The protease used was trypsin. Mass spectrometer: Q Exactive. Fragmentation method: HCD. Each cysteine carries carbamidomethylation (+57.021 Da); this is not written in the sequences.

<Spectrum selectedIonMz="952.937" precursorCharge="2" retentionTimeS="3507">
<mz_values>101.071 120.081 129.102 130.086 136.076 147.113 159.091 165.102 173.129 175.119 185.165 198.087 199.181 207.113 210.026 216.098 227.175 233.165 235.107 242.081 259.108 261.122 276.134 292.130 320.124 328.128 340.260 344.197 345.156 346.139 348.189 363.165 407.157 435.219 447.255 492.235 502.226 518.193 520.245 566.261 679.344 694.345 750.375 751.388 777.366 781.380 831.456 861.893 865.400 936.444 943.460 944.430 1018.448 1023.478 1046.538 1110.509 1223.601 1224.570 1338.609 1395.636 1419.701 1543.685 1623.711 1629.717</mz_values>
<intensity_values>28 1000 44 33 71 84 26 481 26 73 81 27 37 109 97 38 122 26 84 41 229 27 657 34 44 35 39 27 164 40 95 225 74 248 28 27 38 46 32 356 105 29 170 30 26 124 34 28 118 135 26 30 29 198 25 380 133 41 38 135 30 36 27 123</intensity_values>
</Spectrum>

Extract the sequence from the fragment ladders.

A neutral mass of 1903.859 Da follows from the precursor at m/z 952.937 with charge 2+.

From a start of water plus a proton (19.018), the y ions read from the C-terminal end:
y1 147.113: +128.095 = K
y3 348.189: +201.076 = possibly N + S (order not shown)
y4 435.219: +87.030 = S
y5 566.261: +131.042 = M
y6 679.344: +113.083 = L/I
y7 750.375: +71.031 = A
y8 865.400: +115.025 = D
y9 936.444: +71.044 = A
y10 1023.478: +87.034 = S
y11 1110.509: +87.031 = S
y12 1223.601: +113.092 = L/I
y13 1338.609: +115.008 = D
y14 1395.636: +57.027 = G
Interval from the last y ion to the full peptide (MH+): 509.23 = an open gap

From the N-terminus, the b series, with one proton (1.007) as its origin:
b2 276.134: +275.127 = possibly F + Q, or K + M(+15.99) (order not shown)
b3 363.165: +87.031 = S

Given the precursor mass, the b ion at 363.165 and the y ion at 1395.636 break bonds that are 147.07 apart: F

Reading, N- to C-terminus: <275.127>SFGDLSSADALMS<201.076>K (unresolved stretches are given as masses). I and L are not distinguished.

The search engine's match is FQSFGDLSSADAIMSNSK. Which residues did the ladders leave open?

The gap of 275.127 is FQ, calculated 275.127.
The gap of 201.076 is NS, calculated 201.075.
Calculated mass 1903.862 Da; observed 1903.859 Da.

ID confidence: firm
Ion assignments: 147.113 -> y1, 348.189 -> y3, 435.219 -> y4, 566.261 -> y5, 679.344 -> y6, 750.375 -> y7, 865.400 -> y8, 936.444 -> y9, 1023.478 -> y10, 1110.509 -> y11, 1223.601 -> y12, 1338.609 -> y13, 1395.636 -> y14, 276.134 -> b2, 363.165 -> b3, 129.102 -> y1-H2O, 130.086 -> y1-NH3, 259.108 -> b2-NH3, 345.156 -> b3-H2O, 346.139 -> b3-NH3, 777.366 -> b7-H2O, 944.430 -> precursor-NH3^2+, 198.087 -> internal QS-H2O, 207.113 -> internal SF-CO, 216.098 -> internal QS, 235.107 -> internal SF, 292.130 -> internal SFG, 320.124 -> internal FGD, 407.157 -> internal SFGD, 101.071 -> Q immonium, 120.081 -> F immonium